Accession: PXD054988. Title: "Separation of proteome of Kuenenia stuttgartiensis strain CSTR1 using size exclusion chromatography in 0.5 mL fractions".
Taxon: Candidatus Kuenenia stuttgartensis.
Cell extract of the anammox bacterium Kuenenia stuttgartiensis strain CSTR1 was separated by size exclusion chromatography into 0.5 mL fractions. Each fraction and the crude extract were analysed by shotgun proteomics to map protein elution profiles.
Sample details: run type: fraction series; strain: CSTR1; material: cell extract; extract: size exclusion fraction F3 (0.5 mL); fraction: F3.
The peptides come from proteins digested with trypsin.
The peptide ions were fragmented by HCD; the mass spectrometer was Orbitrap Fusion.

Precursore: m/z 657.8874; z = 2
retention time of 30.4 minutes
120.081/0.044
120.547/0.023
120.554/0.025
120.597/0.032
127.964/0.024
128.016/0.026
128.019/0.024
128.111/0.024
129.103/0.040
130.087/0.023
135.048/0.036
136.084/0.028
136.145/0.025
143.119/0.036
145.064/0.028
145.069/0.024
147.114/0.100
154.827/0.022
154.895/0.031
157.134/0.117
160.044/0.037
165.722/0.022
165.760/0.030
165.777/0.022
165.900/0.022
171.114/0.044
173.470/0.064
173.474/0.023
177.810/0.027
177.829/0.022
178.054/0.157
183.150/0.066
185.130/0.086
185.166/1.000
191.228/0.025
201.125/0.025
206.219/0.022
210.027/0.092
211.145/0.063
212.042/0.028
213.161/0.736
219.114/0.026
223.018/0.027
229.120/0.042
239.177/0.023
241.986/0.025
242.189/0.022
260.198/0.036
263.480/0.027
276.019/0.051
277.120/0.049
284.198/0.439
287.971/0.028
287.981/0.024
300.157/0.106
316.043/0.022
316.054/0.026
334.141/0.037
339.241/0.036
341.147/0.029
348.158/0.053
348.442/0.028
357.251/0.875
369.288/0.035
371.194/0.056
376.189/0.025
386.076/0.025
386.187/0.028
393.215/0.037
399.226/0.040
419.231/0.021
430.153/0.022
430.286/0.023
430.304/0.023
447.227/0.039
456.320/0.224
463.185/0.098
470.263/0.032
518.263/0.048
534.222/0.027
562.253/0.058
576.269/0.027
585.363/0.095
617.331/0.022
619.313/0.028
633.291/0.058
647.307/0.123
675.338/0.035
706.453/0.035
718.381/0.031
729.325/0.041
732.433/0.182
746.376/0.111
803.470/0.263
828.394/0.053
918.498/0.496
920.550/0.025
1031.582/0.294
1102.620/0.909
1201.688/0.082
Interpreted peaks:
| m/z | ion |
|---|---|
| 147.11 | y1 |
| 260.20 | y2 |
| 357.25 | y3 |
| 456.32 | y4 |
| 585.36 | y5 |
| 732.43 | y6 |
| 803.47 | y7 |
| 918.50 | y8 |
| 1031.58 | y9 |
| 1102.62 | y10 |
| 1201.69 | y11 |
| 213.16 | b2 |
| 284.20 | b3 |
| 129.10 | y1-H2O |
| 130.09 | y1-NH3 |
| 242.19 | y2-H2O |
| 339.24 | y3-H2O |
| 185.17 | a2 |
| 143.12 | int VA-CO |
| 157.13 | int AL-CO |
| 171.11 | int VA |
| 183.15 | int PI-CO |
| 185.13 | int AL |
| 201.13 | int LD-CO |
| 211.15 | int PI |
| 219.11 | int AF |
| 229.12 | int LD |
| 277.12 | int FE |
| 300.16 | int ALD |
| 334.14 | int DAF |
| 348.16 | int AFE |
| 371.19 | int ALDA |
| 376.19 | int FEV |
| 399.23 | int VALD |
| 447.23 | int LDAF |
| 463.19 | int DAFE |
| 120.08 | Imm-F |
First choice: IVALDAFEVPIK
Estimated probability: 0.99
Other contenders: n/a
Mods: none
Calculated mass: 1313.7595 Da
Precursor mass error: +0.6 ppm
Bonds covered: 11 of 11
Protein match: Putative hydroxylamine oxidoreductase hao (hao, Q1Q5N7)
Location: 418-429
Observed mass: 1313.760 Da